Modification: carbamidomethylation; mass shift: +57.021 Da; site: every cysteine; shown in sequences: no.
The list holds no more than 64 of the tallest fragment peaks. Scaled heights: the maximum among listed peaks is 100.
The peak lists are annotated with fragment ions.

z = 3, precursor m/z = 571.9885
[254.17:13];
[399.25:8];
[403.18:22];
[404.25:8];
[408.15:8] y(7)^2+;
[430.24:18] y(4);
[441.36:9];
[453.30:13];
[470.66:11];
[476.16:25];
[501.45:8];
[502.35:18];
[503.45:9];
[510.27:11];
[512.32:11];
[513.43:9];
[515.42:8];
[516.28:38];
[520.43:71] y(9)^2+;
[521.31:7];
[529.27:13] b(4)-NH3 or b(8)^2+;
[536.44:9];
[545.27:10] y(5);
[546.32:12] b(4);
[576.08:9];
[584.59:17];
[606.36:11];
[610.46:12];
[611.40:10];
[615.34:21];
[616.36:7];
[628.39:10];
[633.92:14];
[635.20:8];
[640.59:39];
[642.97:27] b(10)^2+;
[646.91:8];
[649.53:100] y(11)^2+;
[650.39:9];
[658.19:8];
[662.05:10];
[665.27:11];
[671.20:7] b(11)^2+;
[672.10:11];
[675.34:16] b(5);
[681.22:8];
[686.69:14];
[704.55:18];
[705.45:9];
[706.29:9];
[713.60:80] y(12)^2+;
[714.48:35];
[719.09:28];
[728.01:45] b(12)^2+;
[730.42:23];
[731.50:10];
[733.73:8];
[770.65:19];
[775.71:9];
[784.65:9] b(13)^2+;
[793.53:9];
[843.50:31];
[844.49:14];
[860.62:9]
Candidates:
  [Formyl]-FLKEEPQRLDGLLK 0.80
Precursor neutral mass: 1712.944 Da

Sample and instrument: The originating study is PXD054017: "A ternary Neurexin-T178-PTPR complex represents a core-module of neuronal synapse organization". Species listed for the study: Mus musculus and Rattus norvegicus. The sample: material: brain membrane fraction; treatment: affinity purification with anti-NRX1A; method: Orbitrap Elite, CID top10. enzyme=trypsin. Fragmentation = CID. Fragment masses are of low resolution, good to about 0.5 m/z.